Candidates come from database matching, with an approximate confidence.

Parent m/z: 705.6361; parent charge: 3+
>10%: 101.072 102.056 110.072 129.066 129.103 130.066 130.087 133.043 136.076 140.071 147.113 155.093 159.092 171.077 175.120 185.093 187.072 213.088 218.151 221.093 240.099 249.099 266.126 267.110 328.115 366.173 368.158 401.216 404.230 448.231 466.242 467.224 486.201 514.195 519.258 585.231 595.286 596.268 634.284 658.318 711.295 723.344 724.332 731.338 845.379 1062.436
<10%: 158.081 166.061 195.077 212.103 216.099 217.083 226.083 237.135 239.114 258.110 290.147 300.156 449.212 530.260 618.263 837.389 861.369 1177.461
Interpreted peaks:
101.07 → Q immonium
102.06 → E immonium
110.07 → H immonium
129.10 → y1-H2O+
130.09 → y1-NH3+
133.04 → C(cam) immonium
147.11 → y1+
159.09 → W immonium
185.09 → internal PD-CO
212.10 → internal NP
213.09 → internal PD
216.10 → internal NT
217.08 → internal TD
218.15 → y2+
240.10 → internal EQ-H2O
249.10 → b2-NH3+
258.11 → internal EQ
266.13 → b2+
328.12 → internal PDD
366.17 → y6++
404.23 → y3+
448.23 → b4-H2O+
449.21 → b4-NH3+
466.24 → b4+
514.20 → internal PDDW
519.26 → y4+
585.23 → internal PDDWA
595.29 → b5+
634.28 → y5+
723.34 → b6+
731.34 → y6+
837.39 → b7+
845.38 → y7+
1062.44 → y9+
1177.46 → y10+
Best hit: HQTVEQNTDGC(cam)NPDDWAK
Posterior probability: 99%
Formula: C86H127N27O34S
Calculated mass: 2113.8759 Da
Share of listed intensity explained: 63%
From protein: Serotransferrin (TF, A0A5F5PPA5)
Species: Equus caballus
Measured neutral mass: 2113.886 Da

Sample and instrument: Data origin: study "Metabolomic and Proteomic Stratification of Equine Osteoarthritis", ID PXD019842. The origin of the sample is Equus caballus. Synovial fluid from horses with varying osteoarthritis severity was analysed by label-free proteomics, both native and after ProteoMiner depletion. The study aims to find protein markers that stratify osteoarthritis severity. Recorded for this sample: material: synovial fluid; extract: native (no depletion). For digestion, trypsin was used. The peptides were measured on Q Exactive.